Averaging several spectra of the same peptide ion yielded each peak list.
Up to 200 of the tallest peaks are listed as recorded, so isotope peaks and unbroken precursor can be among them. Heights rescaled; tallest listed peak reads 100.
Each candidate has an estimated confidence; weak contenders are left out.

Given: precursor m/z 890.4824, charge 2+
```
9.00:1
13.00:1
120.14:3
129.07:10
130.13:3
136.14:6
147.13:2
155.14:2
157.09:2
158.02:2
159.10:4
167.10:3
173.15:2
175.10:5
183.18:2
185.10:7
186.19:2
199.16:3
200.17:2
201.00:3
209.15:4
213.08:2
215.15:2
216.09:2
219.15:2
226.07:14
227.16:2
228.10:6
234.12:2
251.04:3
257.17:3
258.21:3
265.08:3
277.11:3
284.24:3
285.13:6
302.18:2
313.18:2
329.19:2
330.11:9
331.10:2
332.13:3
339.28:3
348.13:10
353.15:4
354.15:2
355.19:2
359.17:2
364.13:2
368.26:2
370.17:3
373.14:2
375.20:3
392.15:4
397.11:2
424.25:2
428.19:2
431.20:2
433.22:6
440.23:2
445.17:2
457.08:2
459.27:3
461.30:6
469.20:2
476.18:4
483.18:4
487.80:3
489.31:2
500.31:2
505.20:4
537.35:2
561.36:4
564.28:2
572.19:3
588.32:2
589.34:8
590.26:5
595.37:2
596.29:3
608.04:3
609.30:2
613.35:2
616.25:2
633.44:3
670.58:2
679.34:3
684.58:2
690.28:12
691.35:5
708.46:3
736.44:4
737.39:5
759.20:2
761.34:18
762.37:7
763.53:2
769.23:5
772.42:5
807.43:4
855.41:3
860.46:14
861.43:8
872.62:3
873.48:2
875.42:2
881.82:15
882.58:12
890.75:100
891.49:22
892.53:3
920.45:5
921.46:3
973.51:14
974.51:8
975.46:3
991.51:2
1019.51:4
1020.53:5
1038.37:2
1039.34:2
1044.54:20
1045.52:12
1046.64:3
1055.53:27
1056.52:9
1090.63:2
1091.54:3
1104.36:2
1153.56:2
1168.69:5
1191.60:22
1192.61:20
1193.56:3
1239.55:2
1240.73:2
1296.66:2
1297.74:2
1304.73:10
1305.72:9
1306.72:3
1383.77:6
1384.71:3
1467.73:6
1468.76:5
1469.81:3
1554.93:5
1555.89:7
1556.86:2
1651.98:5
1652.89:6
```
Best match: KPSYLFALVAGQLGC(+57.02)R (confidence 0.99)
Calculated monoisotopic mass: 1778.9502 Da
What each peak is:
mz,ion
120.14,imm. F
136.14,imm. Y
157.09,y1-H2O
175.10,y1
209.15,b2-NH3
226.07,b2
285.13,a3
313.18,b3
392.15,y3
459.27,b4-NH3
476.18,b4
505.20,y4
561.36,a5
572.19,b5-NH3
589.34,b5
596.29,y11²⁺
616.25,y5-NH3
633.44,y5
690.28,y6
691.35,y6 13C
708.46,a6
736.44,b6
761.34,y7
762.37,y7 13C
807.43,b7
860.46,y8
861.43,y8 13C
881.82,p-H2O²⁺
920.45,b8
921.46,b8 13C
973.51,y9
974.51,y9 13C
991.51,a9
1019.51,b9
1044.54,y10
1045.52,y10 13C
1090.63,b10
1191.60,y11
1192.61,y11 13C
1304.73,y12
1305.72,y12 13C
1467.73,y13
1468.76,y13 13C
1554.93,y14
1651.98,y15
1652.89,y15 13C

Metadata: The sample derives from Zea mays. Spectra were acquired by HCD fragmentation. MS2 resolution: low (0.5 m/z tolerance).